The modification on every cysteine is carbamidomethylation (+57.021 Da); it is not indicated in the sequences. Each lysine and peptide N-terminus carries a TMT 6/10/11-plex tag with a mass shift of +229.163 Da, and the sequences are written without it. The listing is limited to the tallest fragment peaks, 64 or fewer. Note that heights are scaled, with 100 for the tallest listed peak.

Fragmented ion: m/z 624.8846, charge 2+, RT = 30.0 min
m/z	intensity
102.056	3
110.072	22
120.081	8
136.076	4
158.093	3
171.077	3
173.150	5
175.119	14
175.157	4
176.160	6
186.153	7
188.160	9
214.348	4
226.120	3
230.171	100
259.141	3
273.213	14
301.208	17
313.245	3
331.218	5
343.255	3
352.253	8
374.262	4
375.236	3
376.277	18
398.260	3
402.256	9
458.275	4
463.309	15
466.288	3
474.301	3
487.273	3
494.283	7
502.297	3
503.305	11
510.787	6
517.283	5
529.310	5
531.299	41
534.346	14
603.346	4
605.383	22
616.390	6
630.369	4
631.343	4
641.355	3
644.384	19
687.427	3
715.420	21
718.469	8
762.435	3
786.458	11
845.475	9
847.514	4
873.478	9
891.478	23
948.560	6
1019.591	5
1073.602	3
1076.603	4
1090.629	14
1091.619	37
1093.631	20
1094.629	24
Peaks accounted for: y(1) at 376.28; y(2) at 463.31; y(3) at 534.35; y(4) at 605.38; y(5) at 718.47; y(6) at 847.51; y(7) at 948.56; b(1) at 301.21; b(2) at 402.26; b(3) at 531.30; b(4) at 644.38; b(5) at 715.42; b(6) at 786.46; a(1) at 273.21; a(2) at 374.26; a(3) at 503.31; a(4) at 616.39; a(5) at 687.43; immonium E at 102.06; tag ion at 230.17
Match: ATEIAASK
Certainty: firm, 99%
Mods: only the fixed ones; Monoisotopic mass: 1247.7491 Da; Intensity explained: 52%; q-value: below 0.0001; Protein: Nascent polypeptide-associated complex subunit alpha, muscle-specific form (Naca, P70670); Location: 919-926; Species: Mus musculus; Observed mass: 1247.755 Da; Stretches of unproven order: none

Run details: The analysed material came from Mus musculus. Conditions of this sample: material: skeletal muscle. Protease used: trypsin. Acquired on Q Exactive HF.